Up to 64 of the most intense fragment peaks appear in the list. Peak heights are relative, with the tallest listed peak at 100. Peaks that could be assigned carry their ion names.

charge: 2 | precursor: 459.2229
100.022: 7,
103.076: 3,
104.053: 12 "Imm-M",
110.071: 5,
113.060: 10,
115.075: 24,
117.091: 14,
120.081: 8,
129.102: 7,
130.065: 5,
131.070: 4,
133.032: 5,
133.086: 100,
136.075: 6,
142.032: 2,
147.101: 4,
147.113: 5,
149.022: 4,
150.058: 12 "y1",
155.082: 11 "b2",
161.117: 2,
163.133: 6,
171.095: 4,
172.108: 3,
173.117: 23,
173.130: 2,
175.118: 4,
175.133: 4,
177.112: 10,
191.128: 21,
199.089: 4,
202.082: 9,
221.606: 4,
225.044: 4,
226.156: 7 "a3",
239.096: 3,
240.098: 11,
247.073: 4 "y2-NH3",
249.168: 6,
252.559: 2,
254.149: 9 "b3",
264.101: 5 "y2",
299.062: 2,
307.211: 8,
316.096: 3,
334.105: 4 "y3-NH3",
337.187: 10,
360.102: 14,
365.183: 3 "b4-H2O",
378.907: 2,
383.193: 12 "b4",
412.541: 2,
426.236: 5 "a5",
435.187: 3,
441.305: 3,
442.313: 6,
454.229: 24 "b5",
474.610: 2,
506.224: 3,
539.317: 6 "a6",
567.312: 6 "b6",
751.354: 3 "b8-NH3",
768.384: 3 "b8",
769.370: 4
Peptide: PGVEALSNM
Probability: 0.99
Also possible: none
Modifications: none
Formula: C38H64N10O14S
Monoisotopic mass: 916.4324 Da
Precursor error: -1.3 ppm
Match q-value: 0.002
From protein: Phosphoglycerate kinase 2 (Pgk2, P09041)
Protein positions: 409-417
Precursor neutral mass: 916.431 Da
Specificity: one end was not made by the enzyme

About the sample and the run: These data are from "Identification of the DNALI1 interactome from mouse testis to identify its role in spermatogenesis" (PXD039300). Species: Mus musculus. Recorded for this sample: material: testis; genotype: wild type; treatment: anti-DNALI1 immunoprecipitation; extract: anti-DNALI1 immunoprecipitate; method: Orbitrap Fusion HCD DDA. Proteins were cut into peptides with trypsin. The software merged each recognised isotope cluster into one peak at charge 1.